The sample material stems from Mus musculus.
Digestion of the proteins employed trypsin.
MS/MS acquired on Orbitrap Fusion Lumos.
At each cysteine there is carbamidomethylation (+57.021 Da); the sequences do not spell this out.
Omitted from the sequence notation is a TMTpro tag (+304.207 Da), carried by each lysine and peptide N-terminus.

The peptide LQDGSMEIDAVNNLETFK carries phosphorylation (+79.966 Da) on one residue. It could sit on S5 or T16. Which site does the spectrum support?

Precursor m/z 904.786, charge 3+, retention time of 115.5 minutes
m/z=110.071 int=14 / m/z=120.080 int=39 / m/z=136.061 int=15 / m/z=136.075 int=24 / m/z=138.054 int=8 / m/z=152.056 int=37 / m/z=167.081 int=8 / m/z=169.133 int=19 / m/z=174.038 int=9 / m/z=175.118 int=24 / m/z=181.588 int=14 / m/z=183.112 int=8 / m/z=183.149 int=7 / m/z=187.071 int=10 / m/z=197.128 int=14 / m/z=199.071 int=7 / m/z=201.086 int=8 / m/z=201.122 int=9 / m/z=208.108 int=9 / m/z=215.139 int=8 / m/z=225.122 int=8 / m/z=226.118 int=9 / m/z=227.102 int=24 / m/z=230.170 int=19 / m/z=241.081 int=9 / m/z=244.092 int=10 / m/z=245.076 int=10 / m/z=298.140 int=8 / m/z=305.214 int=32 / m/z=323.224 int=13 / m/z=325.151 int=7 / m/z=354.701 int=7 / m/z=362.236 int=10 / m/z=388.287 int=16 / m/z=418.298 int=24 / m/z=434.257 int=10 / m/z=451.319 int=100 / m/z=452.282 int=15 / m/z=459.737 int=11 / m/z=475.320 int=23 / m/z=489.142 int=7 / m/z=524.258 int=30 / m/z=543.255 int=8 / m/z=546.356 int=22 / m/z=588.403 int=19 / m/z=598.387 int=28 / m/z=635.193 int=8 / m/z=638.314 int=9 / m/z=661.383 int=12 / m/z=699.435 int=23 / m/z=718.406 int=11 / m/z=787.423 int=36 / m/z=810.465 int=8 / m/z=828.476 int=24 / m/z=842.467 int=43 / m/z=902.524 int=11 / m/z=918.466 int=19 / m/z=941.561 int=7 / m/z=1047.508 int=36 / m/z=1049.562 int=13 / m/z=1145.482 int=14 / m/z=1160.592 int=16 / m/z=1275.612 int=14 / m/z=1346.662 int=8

The site that agrees with y3 at 699.435, y4 at 828.476 and b7 at 1145.482 is S5 and not T16. The answer is S5, corresponding to LQDGS[Phospho]MEIDAVNNLETFK.

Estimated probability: 0.99
Ions assigned: {"120.080": "immonium F", "187.071": "DA internal", "244.092": "QD internal", "305.214": "intact tag", "418.298": "b1", "451.319": "y1", "546.356": "b2", "598.387": "y2", "661.383": "b3", "699.435": "y3", "718.406": "b4", "787.423": "b5-H3PO4", "810.465": "y4-H2O", "828.476": "y4", "918.466": "b6-H3PO4", "941.561": "y5", "1047.508": "b7-H3PO4", "1145.482": "b7", "1160.592": "b8-H3PO4", "1275.612": "b9-H3PO4", "1346.662": "b10-H3PO4"}